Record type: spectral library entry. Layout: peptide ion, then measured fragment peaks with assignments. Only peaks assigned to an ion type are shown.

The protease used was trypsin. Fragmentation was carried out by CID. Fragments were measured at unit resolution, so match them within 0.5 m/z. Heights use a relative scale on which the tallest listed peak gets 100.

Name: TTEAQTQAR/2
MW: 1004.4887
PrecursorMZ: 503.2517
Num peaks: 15
203.1 7 b(2)+
246.2 7 y(2)+
314.2 7 b(3)-H2O+
357.2 9 y(3)-NH3+
374.2 7 y(3)+
402.3 6 y(7)++
403.2 6 b(4)+
452.8 8 y(8)++
475.3 20 y(4)+
494.3 100 precursor-H2O++
531.3 4 b(5)+
603.4 18 y(5)+
674.4 26 y(6)+
803.5 40 y(7)+
804.4 5 y(7)+ M+1
Match confidence: 99%

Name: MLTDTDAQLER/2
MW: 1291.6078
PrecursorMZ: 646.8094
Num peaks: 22
217.1 10 a(2)+
245.1 8 b(2)+
304.2 5 y(2)+
346.2 6 b(3)+
417.3 8 y(3)+
443.3 8 b(4)-H2O+
515.9 27 y(9)-H2O++
524.8 12 y(9)++
545.4 9 y(4)+
562.3 6 b(5)+
616.5 12 y(5)+
637.9 100 precursor-H2O++
677.5 6 b(6)+
731.5 15 y(6)+
748.3 8 b(7)+
832.5 18 y(7)+
876.5 6 b(8)+
947.6 18 y(8)+
989.5 12 b(9)+
1030.6 7 y(9)-H2O+
1048.6 58 y(9)+
1049.7 6 y(9)+ M+1
Match confidence: 99%

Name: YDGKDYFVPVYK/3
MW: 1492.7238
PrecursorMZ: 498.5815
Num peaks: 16
253.7 33 y(4)++
279.1 10 b(2)+
303.2 7 y(5)++
310.1 15 y(2)+
409.4 7 y(3)+
445.4 21 b(7)++
486.0 17 b(8)-H2O++
506.3 100 y(4)+
507.3 17 y(4)+ M+1
605.4 24 y(5)+
606.4 7 y(5)+ M+1
608.5 85 y(10)++
666.1 66 y(11)++
889.5 36 b(7)+
890.5 13 b(7)+ M+1
988.5 14 b(8)+
Match confidence: 99%

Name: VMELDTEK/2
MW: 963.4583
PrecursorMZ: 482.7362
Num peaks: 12
203.0 17 a(2)+
231.0 13 b(2)+
377.2 2 y(3)+
433.2 5 y(7)++
473.8 17 precursor-H2O++
492.2 4 y(4)+
605.3 16 y(5)+
716.4 3 y(6)-H2O+
734.4 100 y(6)+
735.3 8 y(6)+ M+1
865.4 11 y(7)+
866.4 1 y(7)+ M+1
Match confidence: 99%

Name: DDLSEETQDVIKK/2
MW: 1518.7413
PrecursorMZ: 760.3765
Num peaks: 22
275.2 11 y(2)+
388.3 8 y(3)+
487.4 18 y(4)+
545.3 9 y(9)++
588.9 58 y(10)++
602.4 12 y(5)+
645.5 100 y(11)++
694.0 11 y(12)-H2O++
703.1 51 y(12)++
730.4 26 y(6)+
731.5 13 y(6)+ M+1
751.6 55 precursor-H2O++
831.5 42 y(7)+
832.5 13 y(7)+ M+1
942.6 8 y(8)-H2O+
960.6 39 y(8)+
961.5 17 y(8)+ M+1
1033.3 10 b(9)+
1089.6 25 y(9)+
1090.7 16 y(9)+ M+1
1176.6 44 y(10)+
1177.6 22 y(10)+ M+1
Match confidence: 99%